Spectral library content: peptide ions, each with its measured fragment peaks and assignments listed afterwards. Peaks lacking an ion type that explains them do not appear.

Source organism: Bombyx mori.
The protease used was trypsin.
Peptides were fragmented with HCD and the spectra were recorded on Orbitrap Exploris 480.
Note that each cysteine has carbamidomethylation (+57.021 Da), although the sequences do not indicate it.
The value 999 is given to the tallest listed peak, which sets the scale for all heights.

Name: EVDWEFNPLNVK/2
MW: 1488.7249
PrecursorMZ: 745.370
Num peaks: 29
159.0918 878 imm(W)
200.1399 268 LN-28 internal
201.1235 999 a2
211.1081 314 b2-18
228.1354 83 LN internal
229.1179 176 b2
246.1815 122 y2
262.1192 73 FN internal
274.1200 272 DW-28 internal
288.1354 90 WE-28 internal
302.1137 269 DW internal
316.1274 113 WE internal
325.1876 295 NPL internal
326.1346 266 b3-18
343.2024 79 y3-17
344.1462 152 b3
360.2248 267 y3
424.2564 141 PLNV internal
431.1565 178 DWE internal
439.2318 66 NPLN internal
512.2106 102 b4-18
553.3354 93 y5-17
570.3619 741 y5
684.4088 241 y6
831.4750 602 y7
942.5095 128 y8-18
960.5182 407 y8
1146.5938 149 y9
1261.6251 217 y10
Assignment confidence: near certain

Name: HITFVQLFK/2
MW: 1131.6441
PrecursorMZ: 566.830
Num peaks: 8
120.0809 999 imm(F)
129.1024 164 y1-18
130.0866 99 y1-17
147.1129 157 y1
223.1557 345 a2
251.1506 173 b2
294.1819 94 y2
882.5107 143 y7
Assignment confidence: near certain

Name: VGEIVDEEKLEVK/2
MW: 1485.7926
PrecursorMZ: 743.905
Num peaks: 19
157.0973 400 b2
246.1816 268 y2
258.1456 119 a3
286.1400 999 b3
300.1560 304 GEI internal
357.2172 97 y3-18
375.2265 66 y3
399.2245 261 b4
470.2997 89 y4-18
488.3086 123 y4
544.7968 102 y9^2+
616.4071 141 y5
694.3715 131 y12^2+
874.4910 188 y7
989.5165 683 y8
1088.5857 722 y9
1201.6697 177 y10
1241.6292 100 b11
1387.7316 76 y12
Assignment confidence: near certain